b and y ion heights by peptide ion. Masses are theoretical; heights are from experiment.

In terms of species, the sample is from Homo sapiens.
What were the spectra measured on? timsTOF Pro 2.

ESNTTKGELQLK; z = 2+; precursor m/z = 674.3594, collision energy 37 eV
```text
[260.197,43] <y2>;
[388.255,36] <y3>;
[501.340,16] <y4>;
[687.404,100] <y6>;
[960.463,18] <b9>
```

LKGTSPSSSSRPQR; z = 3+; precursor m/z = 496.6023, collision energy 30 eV
```text
[322.185,26] <y5(2+)>;
[365.701,37] <y6(2+)>;
[400.230,31] <y3>;
[400.255,3] <b4>;
[409.217,14] <y7(2+)>;
[423.222,15] <b9(2+)>;
[501.260,65] <y9(2+)>;
[544.776,15] <y10(2+)>;
[544.788,18] <b11(2+)>;
[595.300,32] <y11(2+)>;
[623.810,100] <y12(2+)>;
[643.363,8] <y5>;
[687.858,43] <y13(2+)>;
[758.404,16] <b8>;
[817.427,6] <y7>;
[845.436,8] <b9>;
[904.460,8] <y8>;
[1001.512,3] <y9>
```

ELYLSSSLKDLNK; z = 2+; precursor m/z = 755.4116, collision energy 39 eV
```text
[243.134,100] <b2>;
[489.267,84] <y4>;
[730.446,88] <y6>;
[991.542,41] <y9>;
[1104.626,24] <y10>;
[1136.583,49] <b10>
```

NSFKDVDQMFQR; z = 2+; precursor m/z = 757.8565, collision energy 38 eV
```text
[303.178,53] <y2>;
[450.246,73] <y3>;
[477.246,24] <b4>;
[581.286,19] <y4>;
[592.273,36] <b5>;
[691.341,65] <b6>;
[709.345,44] <y5>;
[806.368,9] <b7>;
[824.372,100] <y6>;
[923.440,50] <y7>;
[1038.467,24] <y8>;
[1065.467,43] <b9>;
[1166.562,34] <y9>;
[1313.631,13] <y10>
```

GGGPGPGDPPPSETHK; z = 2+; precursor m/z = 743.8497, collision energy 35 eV
```text
[326.146,78] <b5>;
[480.220,32] <b7>;
[595.247,67] <b8>;
[692.300,53] <b9>;
[698.347,25] <y6>;
[789.353,38] <b10>;
[795.400,100] <y7>;
[892.452,62] <y8>;
[1007.479,12] <y9>;
[1064.501,14] <y10>;
[1161.553,26] <y11>;
[1218.575,25] <y12>
```

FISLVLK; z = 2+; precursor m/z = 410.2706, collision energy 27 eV
```text
[260.197,67] <y2>;
[261.160,11] <b2>;
[348.192,100] <b3>;
[359.265,25] <y3>;
[559.381,25] <y5>;
[560.344,12] <b5>;
[672.465,64] <y6>
```